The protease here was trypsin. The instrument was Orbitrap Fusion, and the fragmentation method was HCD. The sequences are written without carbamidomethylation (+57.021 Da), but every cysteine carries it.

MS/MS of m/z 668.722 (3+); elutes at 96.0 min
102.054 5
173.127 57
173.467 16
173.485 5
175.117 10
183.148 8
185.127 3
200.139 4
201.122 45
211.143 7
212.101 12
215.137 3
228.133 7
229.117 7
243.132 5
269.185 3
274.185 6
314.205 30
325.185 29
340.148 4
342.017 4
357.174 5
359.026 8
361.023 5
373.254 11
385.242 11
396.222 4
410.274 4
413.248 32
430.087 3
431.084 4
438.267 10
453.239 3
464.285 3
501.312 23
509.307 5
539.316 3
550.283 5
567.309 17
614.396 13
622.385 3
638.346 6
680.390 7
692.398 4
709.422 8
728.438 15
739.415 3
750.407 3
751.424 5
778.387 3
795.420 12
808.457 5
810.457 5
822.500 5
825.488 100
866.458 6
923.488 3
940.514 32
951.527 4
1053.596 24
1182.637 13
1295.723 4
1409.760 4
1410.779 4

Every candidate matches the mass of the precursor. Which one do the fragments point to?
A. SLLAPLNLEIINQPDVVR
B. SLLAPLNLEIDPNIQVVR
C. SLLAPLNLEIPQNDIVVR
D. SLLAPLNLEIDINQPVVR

Select B (SLLAPLNLEIDPNIQVVR). Matched b and y fragment ions: 14 for A, 19 for B, 14 for C and 16 for D.

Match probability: 99%
Annotated peaks:
* 175.117 = y(1)
* 274.185 = y(2)
* 373.254 = y(3)
* 501.312 = y(4)
* 614.396 = y(5)
* 728.438 = y(6)
* 825.488 = y(7)
* 413.248 = y(7)++
* 940.514 = y(8)
* 1053.596 = y(9)
* 1182.637 = y(10)
* 1295.723 = y(11)
* 1409.760 = y(12)
* 810.457 = y(14)++
* 201.122 = b(2)
* 314.205 = b(3)
* 385.242 = b(4)
* 709.422 = b(7)
* 822.500 = b(8)
* 808.457 = y(7)-NH3
* 923.488 = y(8)-NH3
* 464.285 = b(5)-H2O
* 692.398 = b(7)-NH3
* 173.127 = a(2)
* 183.148 = int. PL-CO
* 185.127 = int. LA
* 200.139 = int. LN-CO
* 211.143 = int. PL
* 212.101 = int. PN
* 215.137 = int. LE-CO
* 228.133 = int. LN
* 229.117 = int. ID
* 243.132 = int. LE
* 325.185 = int. PLN
* 357.174 = int. NLE
* 396.222 = int. APLN
* 438.267 = int. PLNL
* 453.239 = int. PNIQ
* 567.309 = int. PLNLE
* 680.390 = int. PLNLEI
* 102.054 = E immonium